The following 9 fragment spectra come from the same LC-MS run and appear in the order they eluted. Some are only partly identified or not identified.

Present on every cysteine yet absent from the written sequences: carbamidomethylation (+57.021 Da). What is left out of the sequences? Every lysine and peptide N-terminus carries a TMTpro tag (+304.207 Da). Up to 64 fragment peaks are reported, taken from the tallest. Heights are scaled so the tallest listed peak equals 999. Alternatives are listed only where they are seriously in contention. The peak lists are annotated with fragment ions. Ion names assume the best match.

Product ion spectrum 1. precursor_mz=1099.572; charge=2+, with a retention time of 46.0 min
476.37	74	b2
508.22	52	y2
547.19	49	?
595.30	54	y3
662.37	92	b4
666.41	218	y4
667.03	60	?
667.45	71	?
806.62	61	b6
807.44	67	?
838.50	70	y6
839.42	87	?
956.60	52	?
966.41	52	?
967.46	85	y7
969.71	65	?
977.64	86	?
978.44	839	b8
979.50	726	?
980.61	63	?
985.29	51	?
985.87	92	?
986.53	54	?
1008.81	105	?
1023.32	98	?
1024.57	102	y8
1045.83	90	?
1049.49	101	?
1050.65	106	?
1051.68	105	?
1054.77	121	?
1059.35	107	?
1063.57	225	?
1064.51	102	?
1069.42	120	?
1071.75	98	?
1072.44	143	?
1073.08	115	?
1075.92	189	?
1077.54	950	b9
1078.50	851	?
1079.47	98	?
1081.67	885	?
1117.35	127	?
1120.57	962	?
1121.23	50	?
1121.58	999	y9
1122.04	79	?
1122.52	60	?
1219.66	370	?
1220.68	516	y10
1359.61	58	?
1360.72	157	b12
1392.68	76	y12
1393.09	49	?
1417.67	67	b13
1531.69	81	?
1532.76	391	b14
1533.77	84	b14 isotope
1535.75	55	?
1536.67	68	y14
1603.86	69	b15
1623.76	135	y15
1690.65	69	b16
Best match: GNVSGSGDVPGQ[Deamidated]GDASGK 0.70; else GNVSGSGDVPGQGDASGK as its M+1 isotope 0.20

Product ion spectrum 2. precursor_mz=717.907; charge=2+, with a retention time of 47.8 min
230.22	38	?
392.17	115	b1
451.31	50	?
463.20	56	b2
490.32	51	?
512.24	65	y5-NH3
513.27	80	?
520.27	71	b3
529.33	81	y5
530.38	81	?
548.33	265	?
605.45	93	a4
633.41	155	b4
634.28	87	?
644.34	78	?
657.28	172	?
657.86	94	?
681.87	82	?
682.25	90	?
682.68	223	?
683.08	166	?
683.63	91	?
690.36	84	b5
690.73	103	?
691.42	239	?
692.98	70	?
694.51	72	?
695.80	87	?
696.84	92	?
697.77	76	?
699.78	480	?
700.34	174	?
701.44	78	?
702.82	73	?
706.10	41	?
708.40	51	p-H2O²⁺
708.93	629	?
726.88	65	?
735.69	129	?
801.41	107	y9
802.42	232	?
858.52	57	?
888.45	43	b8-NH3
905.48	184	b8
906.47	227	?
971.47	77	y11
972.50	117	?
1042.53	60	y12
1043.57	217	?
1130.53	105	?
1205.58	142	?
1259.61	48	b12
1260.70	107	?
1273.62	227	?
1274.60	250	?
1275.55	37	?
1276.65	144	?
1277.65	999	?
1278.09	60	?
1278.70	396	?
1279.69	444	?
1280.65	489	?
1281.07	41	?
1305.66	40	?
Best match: SAGLGGSAPSVAR as its M+1 isotope 0.85
Matched intensity: 13%

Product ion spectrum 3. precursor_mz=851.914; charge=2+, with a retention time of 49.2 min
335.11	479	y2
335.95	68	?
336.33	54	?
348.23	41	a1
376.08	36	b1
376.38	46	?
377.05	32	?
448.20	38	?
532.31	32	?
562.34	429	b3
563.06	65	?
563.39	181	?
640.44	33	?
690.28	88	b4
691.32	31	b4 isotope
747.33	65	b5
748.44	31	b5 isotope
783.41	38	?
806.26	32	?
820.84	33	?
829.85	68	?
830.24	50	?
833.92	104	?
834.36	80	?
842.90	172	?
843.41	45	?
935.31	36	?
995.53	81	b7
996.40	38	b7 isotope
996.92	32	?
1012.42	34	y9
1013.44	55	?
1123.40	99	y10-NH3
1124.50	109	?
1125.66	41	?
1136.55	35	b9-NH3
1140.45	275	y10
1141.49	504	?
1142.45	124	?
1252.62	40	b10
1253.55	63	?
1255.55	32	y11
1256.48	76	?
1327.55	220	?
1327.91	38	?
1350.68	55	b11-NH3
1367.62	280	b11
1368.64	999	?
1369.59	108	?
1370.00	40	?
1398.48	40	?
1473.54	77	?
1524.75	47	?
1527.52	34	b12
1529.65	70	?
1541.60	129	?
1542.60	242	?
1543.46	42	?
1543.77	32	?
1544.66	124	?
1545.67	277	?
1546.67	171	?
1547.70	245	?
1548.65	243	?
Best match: AADQGTFGTVDCR as its M+1 isotope 0.99
Matched intensity: 29%

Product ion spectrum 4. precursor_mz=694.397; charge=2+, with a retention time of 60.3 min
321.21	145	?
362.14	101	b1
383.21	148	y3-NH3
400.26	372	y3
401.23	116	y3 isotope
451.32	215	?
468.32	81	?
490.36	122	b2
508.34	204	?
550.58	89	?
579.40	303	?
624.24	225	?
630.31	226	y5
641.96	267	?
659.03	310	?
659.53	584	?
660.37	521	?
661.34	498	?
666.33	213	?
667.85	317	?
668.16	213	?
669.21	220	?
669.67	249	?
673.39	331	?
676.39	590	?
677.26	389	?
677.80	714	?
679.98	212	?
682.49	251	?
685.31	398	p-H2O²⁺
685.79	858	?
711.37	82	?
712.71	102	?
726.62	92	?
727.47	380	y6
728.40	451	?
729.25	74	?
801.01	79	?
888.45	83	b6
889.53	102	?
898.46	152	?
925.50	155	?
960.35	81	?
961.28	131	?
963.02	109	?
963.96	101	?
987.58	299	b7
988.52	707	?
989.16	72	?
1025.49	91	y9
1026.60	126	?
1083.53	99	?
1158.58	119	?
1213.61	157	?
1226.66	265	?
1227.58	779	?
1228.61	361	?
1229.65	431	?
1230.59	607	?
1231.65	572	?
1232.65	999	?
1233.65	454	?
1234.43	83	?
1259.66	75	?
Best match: GQGLPMVPQR as its M+1 isotope 0.75

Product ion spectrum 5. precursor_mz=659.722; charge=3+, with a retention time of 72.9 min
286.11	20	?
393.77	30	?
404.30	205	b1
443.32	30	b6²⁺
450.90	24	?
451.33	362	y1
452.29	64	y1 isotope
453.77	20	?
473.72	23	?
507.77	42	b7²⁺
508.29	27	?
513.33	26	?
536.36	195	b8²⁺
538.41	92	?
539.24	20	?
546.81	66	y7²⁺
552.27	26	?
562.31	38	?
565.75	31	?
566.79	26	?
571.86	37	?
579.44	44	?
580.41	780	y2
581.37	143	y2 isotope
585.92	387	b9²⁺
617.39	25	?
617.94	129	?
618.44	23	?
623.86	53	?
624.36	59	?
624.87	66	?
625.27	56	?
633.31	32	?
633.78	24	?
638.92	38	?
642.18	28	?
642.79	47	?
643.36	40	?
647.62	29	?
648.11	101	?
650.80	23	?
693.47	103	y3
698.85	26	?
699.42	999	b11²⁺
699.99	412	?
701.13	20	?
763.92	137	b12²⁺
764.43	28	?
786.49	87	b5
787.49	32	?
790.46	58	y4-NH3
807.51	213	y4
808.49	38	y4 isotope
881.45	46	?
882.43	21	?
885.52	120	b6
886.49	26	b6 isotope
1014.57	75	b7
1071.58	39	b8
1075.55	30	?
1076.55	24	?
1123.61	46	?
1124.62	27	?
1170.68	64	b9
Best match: VPVN[Deamidated]AVEGVNIEK 0.95
Matched intensity: 68%

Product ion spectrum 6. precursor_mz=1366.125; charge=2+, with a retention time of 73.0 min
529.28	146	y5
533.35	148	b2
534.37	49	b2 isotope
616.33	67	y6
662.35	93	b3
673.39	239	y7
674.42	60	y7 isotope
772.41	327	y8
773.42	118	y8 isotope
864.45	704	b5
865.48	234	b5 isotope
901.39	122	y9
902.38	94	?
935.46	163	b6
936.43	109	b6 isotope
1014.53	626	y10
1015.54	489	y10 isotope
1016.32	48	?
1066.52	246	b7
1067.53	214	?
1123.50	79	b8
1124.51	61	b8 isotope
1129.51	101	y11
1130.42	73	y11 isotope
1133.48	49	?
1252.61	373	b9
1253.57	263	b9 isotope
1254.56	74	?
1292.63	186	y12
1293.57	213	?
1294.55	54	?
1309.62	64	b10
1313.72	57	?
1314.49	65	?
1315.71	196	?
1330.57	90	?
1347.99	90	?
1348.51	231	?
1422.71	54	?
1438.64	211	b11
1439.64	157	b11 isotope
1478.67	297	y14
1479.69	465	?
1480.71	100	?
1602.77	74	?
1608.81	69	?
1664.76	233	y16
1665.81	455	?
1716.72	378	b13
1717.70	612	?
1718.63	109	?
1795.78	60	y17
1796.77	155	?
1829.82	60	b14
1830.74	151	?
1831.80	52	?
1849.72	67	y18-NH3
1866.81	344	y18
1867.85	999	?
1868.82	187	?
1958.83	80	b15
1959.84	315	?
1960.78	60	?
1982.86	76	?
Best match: LDESDAMGEGEYDLEVGSPGAER as its M+1 isotope 0.99
Matched intensity: 57%

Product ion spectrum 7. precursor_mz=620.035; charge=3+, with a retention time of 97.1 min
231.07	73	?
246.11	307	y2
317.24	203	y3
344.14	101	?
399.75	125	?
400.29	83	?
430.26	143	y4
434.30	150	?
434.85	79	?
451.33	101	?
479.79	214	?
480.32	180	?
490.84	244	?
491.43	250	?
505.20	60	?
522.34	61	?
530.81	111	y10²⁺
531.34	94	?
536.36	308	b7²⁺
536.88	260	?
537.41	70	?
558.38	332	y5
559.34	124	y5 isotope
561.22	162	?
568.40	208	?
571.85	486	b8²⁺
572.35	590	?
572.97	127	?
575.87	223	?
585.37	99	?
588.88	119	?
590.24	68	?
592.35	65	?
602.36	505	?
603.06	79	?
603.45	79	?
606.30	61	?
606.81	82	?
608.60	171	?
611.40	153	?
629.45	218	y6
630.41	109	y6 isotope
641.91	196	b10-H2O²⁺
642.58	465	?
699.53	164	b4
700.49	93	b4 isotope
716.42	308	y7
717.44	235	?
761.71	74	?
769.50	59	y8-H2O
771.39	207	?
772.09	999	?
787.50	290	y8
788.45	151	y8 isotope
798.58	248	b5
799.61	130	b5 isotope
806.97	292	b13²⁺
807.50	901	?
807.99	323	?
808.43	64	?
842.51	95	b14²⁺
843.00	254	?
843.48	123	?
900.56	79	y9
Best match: LPLAVCLASAQLAAR 0.99
Matched intensity: 34%

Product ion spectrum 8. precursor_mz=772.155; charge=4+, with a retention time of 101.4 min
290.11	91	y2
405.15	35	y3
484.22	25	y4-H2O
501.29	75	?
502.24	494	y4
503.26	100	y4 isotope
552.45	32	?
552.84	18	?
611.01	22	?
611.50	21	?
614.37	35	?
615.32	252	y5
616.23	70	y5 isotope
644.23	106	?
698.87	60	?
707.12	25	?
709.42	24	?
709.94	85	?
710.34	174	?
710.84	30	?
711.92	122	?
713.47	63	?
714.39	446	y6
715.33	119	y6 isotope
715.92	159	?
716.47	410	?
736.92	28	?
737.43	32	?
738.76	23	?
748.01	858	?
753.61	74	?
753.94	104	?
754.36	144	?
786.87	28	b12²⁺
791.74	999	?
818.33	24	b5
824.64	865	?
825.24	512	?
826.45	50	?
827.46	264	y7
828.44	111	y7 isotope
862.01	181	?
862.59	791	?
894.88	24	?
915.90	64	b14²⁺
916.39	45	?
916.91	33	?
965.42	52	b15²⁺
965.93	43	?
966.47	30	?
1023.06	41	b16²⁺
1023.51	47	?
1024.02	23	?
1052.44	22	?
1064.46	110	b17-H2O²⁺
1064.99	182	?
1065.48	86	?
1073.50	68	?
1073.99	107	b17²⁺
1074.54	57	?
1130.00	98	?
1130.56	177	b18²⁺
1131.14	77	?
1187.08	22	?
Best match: ANQAEDGIAELREEVDTLIVIPN[Deamidated]DR 0.98
Matched intensity: 27%

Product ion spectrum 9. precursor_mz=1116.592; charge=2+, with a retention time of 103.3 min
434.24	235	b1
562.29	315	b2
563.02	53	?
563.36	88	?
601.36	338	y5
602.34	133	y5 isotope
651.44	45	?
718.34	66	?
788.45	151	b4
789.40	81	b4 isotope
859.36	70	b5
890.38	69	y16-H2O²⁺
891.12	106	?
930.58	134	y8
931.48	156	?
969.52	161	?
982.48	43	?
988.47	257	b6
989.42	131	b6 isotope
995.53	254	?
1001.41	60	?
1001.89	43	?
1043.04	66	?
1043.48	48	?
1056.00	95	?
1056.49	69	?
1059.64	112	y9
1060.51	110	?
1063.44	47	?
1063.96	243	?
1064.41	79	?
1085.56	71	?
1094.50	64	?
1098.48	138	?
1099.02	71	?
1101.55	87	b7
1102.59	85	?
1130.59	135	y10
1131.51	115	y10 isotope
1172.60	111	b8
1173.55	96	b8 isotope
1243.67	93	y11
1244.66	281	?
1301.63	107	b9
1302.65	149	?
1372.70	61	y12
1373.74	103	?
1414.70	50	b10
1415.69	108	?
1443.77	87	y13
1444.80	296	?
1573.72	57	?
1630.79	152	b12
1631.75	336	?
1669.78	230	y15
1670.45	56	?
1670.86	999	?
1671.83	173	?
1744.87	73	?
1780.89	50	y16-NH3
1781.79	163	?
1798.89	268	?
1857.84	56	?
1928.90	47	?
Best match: EQPEAELAELTDLLAER as its M+1 isotope 0.99
Matched intensity: 39%

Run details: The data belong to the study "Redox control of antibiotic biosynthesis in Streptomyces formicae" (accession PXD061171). This sample is of Streptomyces formicae origin. Recorded for this sample: material: whole-cell biomass; medium: SFM agar; time: 5 days growth. Digestion enzyme: trypsin. The instrument in this experiment was Orbitrap Eclipse; ions were fragmented by CID. Low-resolution MS/MS; allow 0.5 m/z on fragment masses.